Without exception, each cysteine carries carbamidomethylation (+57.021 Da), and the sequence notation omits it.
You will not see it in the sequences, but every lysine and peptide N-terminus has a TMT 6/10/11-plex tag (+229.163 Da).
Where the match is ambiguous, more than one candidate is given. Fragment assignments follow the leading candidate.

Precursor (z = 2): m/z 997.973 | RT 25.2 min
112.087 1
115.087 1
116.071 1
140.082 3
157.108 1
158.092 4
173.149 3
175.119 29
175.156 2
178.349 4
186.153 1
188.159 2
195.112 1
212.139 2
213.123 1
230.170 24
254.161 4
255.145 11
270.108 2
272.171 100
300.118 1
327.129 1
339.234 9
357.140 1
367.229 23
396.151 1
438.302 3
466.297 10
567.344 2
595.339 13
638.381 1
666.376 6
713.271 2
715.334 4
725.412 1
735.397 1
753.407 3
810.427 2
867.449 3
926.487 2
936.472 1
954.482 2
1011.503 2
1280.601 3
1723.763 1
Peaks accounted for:
272.171  y2
175.119  y1
230.170  cleaved tag
367.229  b1
595.339  b3
255.145  y2-NH3
466.297  b2
339.234  a1
666.376  b4
254.161  y2-H2O
715.334  y7
158.092  y1-NH3
438.302  a2
1280.601  b12
753.407  b5
867.449  b7
567.344  a3
954.482  b8
926.487  a8
1011.503  b9
810.427  b6
270.108  internal PGD
735.397  b5-H2O
638.381  a4
725.412  a5
357.140  internal PGDS
112.087  R-NH3 immonium
936.472  b8-H2O
157.108  y1-H2O
1723.763  b17
327.129  internal GPGD
300.118  internal PSD
Peptide: HVEASGGSGPGDSGPSDPR, 0.99
Explained intensity: 91%; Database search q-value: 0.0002; Protein match: Zinc finger CCCH domain-containing protein 4 (ZC3H4, Q9UPT8); Location: 873-891; Taxon: Homo sapiens; Order not shown by the fragments: P10-D12, S13-D17

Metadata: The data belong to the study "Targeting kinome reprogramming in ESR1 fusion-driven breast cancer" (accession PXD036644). The study covers Homo sapiens and Mus musculus. Experimental condition: material: patient-derived xenograft tumor; clinical group: ER-positive breast cancer; fraction: 05. Enzymatic digestion was performed using trypsin. The fragmentation method was HCD, and the measurements were made on LTQ Orbitrap.